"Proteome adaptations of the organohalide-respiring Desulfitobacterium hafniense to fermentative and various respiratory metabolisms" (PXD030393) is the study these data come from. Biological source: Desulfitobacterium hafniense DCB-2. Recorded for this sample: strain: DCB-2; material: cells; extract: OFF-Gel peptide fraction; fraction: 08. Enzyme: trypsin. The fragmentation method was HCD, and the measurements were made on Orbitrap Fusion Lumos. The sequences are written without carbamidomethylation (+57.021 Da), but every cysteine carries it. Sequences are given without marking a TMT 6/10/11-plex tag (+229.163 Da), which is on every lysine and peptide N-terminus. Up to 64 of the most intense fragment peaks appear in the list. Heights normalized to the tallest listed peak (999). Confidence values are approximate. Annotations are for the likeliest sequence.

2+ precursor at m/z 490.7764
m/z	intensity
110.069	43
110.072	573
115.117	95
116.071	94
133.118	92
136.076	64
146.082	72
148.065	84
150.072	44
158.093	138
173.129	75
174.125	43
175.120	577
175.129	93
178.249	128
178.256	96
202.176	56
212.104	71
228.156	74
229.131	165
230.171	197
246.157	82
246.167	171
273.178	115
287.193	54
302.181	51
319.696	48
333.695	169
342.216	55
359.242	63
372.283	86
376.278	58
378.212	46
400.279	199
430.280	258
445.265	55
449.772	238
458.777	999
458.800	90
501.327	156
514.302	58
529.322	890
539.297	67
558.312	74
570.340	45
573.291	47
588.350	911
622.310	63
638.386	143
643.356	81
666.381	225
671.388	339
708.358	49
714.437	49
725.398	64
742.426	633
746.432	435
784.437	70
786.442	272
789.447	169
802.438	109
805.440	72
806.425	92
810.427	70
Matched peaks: 158.093 -> y1-NH3, 175.120 -> y1, 229.131 -> y2-NH3, 230.171 -> whole tag, 246.157 -> y2, 342.216 -> y3-NH3, 359.242 -> y3, 430.280 -> y4, 514.302 -> y5-NH3, 570.340 -> y6-H2O, 588.350 -> y6, 622.310 -> b4, 806.425 -> b6
Putative peptide: M(diox)GTALAR (prob. 90%)
Formula: C37[13C]4H74N11[15N]O13S | Calculated monoisotopic mass: 979.5324 Da | Error: +6.0 ppm | Intensity explained: 25% | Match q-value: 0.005 | Order taken from the database: G2-T3